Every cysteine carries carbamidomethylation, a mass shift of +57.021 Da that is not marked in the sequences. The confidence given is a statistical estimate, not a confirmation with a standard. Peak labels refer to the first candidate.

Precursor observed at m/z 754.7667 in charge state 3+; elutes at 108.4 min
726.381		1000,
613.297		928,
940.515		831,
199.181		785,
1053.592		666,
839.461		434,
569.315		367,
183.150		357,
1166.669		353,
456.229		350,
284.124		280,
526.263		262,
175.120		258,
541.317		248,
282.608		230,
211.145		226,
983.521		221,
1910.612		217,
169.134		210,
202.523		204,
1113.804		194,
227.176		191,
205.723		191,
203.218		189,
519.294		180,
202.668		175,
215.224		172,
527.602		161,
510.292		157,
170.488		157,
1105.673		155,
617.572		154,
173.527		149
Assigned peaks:
175.12 → y1
526.26 → y4
613.30 → y5
726.38 → y6
839.46 → y7
940.52 → y8
1053.59 → y9
1166.67 → y10
227.18 → b2
983.52 → b9
510.29 → b5-H2O
199.18 → a2
183.15 → int. PL-CO
211.15 → int. PL
456.23 → int. PLMN
569.32 → int. PLMNL
Possible peptides:
  LIDSVPLMNLLLTLLSTSYR (firm, 99%)
Modifications: none
Elemental formula: C103H176N24O30S
Theoretical neutral mass: 2261.2705 Da
Bonds covered: 10 of 19
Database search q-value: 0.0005
Protein's organism: Homo sapiens
Observed mass: 2261.278 Da
Residues whose order the peaks leave open: D3-N9, T17-Y19

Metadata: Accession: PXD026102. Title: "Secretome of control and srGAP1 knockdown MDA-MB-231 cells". This sample is of Homo sapiens origin. Sample conditions: strain: MDA-MB-231; material: conditioned medium (secretome); health: breast cancer; time: 48 h conditioning. Protease for the digest: trypsin. Data acquired on Q Exactive HF.